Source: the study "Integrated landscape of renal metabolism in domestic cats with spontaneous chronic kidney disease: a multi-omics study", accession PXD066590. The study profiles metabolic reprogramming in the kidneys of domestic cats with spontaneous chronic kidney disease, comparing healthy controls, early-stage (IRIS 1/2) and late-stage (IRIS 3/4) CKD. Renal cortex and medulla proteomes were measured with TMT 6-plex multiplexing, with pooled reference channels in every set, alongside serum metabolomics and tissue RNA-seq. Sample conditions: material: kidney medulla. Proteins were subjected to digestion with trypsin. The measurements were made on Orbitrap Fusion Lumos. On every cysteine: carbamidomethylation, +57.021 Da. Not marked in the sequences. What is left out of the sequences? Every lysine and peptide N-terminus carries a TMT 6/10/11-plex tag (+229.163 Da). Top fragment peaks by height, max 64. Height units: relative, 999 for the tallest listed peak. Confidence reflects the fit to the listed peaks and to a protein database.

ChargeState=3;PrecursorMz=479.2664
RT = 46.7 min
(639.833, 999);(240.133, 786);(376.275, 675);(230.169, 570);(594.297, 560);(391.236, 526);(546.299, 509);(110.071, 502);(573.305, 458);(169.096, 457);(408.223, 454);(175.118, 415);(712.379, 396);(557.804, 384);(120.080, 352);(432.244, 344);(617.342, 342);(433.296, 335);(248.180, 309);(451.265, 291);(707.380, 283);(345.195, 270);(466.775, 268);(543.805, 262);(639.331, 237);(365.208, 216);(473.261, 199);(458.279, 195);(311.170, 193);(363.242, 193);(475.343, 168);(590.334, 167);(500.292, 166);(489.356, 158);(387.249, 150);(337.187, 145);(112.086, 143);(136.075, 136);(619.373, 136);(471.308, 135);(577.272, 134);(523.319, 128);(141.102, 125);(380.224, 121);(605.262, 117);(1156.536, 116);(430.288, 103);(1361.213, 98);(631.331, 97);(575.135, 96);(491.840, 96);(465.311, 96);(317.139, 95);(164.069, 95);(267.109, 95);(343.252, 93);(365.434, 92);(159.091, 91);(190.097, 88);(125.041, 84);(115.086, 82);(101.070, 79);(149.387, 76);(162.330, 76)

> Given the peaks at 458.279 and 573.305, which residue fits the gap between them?
Between the peaks lies a gap of 115.026, matching aspartate (D), for which the residue mass is 115.027.

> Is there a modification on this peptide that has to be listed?
No, none to report.

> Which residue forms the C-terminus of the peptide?
Arginine, written R.

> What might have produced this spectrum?
DLDRINASFR (0.99)

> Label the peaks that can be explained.
mz,ion
112.086,R-17 immonium
120.080,F immonium
175.118,y1
230.169,whole tag
345.195,b1
365.208,b4^2
430.288,a2
432.244,y7^2
458.279,b2
473.261,precursor-18^3
546.299,y9^2
557.804,b8^2
573.305,b3
577.272,y5-17
594.297,y5
707.380,y6
712.379,b4-17